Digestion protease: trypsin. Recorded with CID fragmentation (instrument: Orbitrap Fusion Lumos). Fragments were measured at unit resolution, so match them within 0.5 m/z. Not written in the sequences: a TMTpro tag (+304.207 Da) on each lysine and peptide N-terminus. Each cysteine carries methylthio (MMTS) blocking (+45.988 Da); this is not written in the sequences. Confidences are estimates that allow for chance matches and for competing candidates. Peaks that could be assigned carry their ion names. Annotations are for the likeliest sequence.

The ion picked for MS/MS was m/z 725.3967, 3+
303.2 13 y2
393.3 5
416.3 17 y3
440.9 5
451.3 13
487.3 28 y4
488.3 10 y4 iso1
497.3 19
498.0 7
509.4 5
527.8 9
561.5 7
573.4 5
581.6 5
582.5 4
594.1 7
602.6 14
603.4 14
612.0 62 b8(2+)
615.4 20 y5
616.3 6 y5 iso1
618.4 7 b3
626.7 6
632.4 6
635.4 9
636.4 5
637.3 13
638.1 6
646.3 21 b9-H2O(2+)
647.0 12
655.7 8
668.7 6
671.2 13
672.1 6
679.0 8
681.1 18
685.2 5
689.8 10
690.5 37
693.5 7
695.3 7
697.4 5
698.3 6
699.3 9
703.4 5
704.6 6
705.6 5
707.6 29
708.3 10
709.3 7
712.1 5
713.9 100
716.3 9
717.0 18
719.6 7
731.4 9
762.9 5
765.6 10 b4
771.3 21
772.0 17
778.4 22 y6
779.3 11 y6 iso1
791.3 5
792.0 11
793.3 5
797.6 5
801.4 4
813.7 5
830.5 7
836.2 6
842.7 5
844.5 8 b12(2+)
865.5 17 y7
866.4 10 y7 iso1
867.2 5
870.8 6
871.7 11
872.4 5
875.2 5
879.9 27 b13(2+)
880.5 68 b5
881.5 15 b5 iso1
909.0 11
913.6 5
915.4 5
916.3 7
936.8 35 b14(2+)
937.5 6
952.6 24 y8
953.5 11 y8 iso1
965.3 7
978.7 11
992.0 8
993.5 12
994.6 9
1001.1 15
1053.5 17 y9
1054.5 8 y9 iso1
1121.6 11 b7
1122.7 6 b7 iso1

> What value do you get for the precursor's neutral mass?
2173.168 Da; that is (m/z − 1.00728) times 3.

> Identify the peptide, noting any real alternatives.
#1 LSLFDLQTSSYQALQR, probability 99%

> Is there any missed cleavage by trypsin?
Zero.

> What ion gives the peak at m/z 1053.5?
m/z 1053.5 is due to y9, that is, the last 9 residues (TSSYQALQR), charge 1+.